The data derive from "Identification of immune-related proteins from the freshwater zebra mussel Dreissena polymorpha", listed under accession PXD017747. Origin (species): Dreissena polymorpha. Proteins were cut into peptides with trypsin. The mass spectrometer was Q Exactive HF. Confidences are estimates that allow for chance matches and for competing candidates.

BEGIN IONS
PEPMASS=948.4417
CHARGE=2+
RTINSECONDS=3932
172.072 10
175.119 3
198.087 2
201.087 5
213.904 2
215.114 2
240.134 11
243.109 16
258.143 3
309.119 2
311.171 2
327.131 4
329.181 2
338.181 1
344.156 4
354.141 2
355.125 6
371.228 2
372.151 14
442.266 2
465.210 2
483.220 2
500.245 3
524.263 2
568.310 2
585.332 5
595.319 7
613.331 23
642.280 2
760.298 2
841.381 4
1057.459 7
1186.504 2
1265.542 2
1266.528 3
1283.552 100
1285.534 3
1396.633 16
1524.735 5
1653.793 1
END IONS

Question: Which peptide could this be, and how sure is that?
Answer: GNAEKIPESEMWWYR
Assignment confidence: very strong, 99%

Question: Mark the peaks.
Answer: b2+ at 172.072, y1+ at 175.119, int AE at 201.087, a3+ at 215.114, int EK-H2O at 240.134, b3+ at 243.109, int EK at 258.143, int AEK-H2O at 311.171, int AEK at 329.181, y2+ at 338.181, a4+ at 344.156, b4-H2O+ at 354.141, b4-NH3+ at 355.125, int EKI at 371.228, b4+ at 372.151, int AEKI at 442.266, b5-NH3+ at 483.220, b5+ at 500.245, y3+ at 524.263, a6+ at 585.332, b6-H2O+ at 595.319, b6+ at 613.331, y9++ at 642.280, int PESEMW at 760.298, y5+ at 841.381, y7+ at 1057.459, y8+ at 1186.504, y9-H2O+ at 1265.542, y9-NH3+ at 1266.528, y9+ at 1283.552, y10+ at 1396.633, y11+ at 1524.735, y12+ at 1653.793

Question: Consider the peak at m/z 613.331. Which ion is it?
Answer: m/z 613.331 is b6+: the first 6 residues (GNAEKI), charge 1+.

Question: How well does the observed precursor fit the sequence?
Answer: The error is +0.9 ppm relative to the theoretical m/z of 948.4409.

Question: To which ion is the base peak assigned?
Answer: The peak at m/z 1283.552 is y9+: the last 9 residues (PESEMWWYR), charge 1+.